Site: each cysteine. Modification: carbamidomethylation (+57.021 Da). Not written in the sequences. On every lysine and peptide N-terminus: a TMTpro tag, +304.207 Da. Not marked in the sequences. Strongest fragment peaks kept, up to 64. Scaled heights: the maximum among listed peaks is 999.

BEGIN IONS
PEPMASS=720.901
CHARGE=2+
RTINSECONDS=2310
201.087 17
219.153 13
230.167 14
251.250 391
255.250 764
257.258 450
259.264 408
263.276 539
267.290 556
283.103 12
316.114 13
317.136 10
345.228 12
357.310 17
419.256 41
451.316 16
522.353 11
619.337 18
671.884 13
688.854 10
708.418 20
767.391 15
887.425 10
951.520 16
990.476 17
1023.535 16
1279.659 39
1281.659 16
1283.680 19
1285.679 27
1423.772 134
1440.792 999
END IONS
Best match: NAENGEAK (strong)
Calculated mass: 1439.7866 Da
Intensity explained: 24%
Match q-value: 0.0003
Precursor neutral mass: 1439.787 Da
Peptide ends: one end was not made by the enzyme
Residues the ladder does not order: G5-E6
Peaks accounted for: y1 at 451.32, y2 at 522.35, y4 at 708.42, y6 at 951.52, b1 at 419.26, b3 at 619.34, b7 at 990.48, precursor at 1440.79

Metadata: Species of origin: Cricetulus griseus. Sample details: run type: fraction series; strain: CHO-K1 GS; material: cells; extract: tryptic peptides, high pH reversed-phase fraction; fraction: fraction 1. Peptides were generated by digestion with trypsin. Note that the instrument was timsTOF Pro.